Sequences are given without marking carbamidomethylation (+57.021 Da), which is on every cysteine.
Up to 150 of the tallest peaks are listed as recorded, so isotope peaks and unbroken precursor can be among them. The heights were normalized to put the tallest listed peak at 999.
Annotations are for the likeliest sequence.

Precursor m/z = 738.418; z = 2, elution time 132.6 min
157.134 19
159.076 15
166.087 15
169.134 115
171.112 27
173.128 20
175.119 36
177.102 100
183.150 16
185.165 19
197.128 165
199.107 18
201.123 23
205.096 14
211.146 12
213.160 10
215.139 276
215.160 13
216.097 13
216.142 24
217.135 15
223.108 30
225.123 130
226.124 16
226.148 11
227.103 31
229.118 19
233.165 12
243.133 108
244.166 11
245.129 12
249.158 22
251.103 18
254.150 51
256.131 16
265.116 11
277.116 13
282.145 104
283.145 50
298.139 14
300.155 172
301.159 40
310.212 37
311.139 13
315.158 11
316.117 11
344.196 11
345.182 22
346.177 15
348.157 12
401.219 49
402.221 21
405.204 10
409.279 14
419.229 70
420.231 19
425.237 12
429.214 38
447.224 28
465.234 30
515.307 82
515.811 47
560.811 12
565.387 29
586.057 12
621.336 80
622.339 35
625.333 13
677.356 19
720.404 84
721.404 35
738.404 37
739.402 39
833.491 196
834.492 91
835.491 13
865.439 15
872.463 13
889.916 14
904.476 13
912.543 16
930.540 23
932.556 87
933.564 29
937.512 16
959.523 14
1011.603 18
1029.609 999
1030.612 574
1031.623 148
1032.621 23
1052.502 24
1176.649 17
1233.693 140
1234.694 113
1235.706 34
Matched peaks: 465.234 y4, 621.336 y5, 720.404 y6, 833.491 y7, 932.556 y8, 1029.609 y9, 515.307 y9(2+), 1233.693 y11, 243.133 b2, 300.155 b3, 447.224 b4, 1011.603 b9, 225.123 b2-H2O, 282.145 b3-H2O, 429.214 b4-H2O, 625.333 b6-H2O, 215.139 a2, 419.229 a4, 169.134 internal PV-CO, 171.112 internal IG, 177.102 internal GF-CO, 185.165 internal VL-CO, 197.128 internal PV, 205.096 internal GF, 213.160 internal VL, 217.135 internal FP-CO, 223.108 internal SY-CO, 245.129 internal FP, 251.103 internal SY, 310.212 internal PVL, 344.196 internal FPV, 348.157 internal PSY, 401.219 internal GFPV, 409.279 internal PVLV, 216.142 a2+i, 226.124 b2-H2O+i, 301.159 b3+i, 402.221 internal GFPV+i, 420.231 a4+i, 515.811 y9(2+)+i, 622.339 y5+i, 721.404 y6+i, 834.492 y7+i, 835.491 y7+2i, 933.564 y8+i, 1030.612 y9+i, 1031.623 y9+2i, 1032.621 y9+3i, 1234.694 y11+i, 1235.706 y11+2i
First choice: EIGFPVLVRPSYV (confidence 0.99)
PTMs: none
Elemental formula: C71H110N16O18
Share of listed intensity explained: 84%
Bonds covered: 8 of 12
Protein: Carbamoyl phosphate synthase large chain, C-terminal section (carB2, O67233)
Position in protein: 150-162
Precursor neutral mass: 1474.821 Da
Stretches of unproven order: E1-I2, P10-V13

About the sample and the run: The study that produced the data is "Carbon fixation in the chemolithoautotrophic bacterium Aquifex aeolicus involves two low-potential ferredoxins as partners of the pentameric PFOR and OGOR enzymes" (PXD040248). Sample organism: Aquifex aeolicus. Experimental condition: strain: VF5; material: cells; medium: SME mineral medium with H2/CO2 and thiosulfate; time: late exponential phase; extract: soluble fraction. The proteins underwent trypsin digestion. The spectra come from Q Exactive, and fragmentation was by HCD.